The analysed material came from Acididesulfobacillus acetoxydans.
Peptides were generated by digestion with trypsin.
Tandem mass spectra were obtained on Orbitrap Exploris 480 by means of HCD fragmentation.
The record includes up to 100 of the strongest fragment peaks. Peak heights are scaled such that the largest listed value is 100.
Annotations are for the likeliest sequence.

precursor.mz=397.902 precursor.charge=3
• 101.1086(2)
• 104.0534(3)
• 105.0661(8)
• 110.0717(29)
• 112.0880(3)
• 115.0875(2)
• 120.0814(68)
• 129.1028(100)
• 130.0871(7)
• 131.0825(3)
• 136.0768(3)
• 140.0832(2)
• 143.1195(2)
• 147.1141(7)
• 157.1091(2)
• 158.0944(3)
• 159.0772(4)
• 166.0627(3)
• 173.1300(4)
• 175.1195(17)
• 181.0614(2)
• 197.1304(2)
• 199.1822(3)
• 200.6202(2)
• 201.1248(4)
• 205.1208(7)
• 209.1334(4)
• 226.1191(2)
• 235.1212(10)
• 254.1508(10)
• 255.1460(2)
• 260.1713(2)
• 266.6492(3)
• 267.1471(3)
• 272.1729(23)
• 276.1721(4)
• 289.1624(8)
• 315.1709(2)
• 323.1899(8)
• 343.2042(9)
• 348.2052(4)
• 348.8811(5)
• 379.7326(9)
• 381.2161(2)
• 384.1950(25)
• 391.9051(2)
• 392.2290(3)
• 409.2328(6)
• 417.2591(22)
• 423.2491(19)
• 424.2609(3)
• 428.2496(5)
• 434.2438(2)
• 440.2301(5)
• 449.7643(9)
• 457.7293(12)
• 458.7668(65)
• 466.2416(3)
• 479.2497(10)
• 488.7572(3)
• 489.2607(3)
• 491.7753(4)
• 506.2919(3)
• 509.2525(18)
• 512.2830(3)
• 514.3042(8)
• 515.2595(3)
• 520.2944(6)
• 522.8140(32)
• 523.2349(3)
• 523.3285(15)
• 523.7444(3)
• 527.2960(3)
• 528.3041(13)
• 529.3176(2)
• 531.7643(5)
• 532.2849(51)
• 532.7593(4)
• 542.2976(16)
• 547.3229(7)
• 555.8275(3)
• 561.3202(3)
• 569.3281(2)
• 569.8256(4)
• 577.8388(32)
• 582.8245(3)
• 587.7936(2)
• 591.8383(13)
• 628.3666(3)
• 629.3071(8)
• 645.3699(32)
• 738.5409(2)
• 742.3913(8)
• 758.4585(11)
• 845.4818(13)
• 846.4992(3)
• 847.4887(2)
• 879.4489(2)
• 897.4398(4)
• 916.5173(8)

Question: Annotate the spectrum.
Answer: 101.1086 imm(K), 112.0880 imm(R-NH3), 120.0814 imm(F), 131.0825 int(AS-CO), 157.1091 y1-H2O, 158.0944 y1-NH3, 159.0772 int(AS), 173.1300 int(SL-CO), 175.1195 y1, 200.6202 y3-NH3^2+, 201.1248 int(SL), 209.1334 y3^2+, 266.6492 y4^2+, 276.1721 b2, 289.1624 y2, 323.1899 y5^2+, 348.8811 y9^3+, 379.7326 y6^2+, 391.9051 parent-H2O^3+, 392.2290 parent-NH3^3+, 417.2591 y3, 423.2491 y7^2+, 434.2438 b4, 449.7643 y8-H2O^2+, 458.7668 y8^2+, 514.3042 y9-NH3^2+, 515.2595 y4-NH3, 522.8140 y9^2+, 529.3176 b5-H2O, 532.2849 y4, 547.3229 b5, 645.3699 y5, 758.4585 y6, 845.4818 y7, 916.5173 y8

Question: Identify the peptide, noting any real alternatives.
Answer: FKASLLDKNR
Estimated confidence: 99%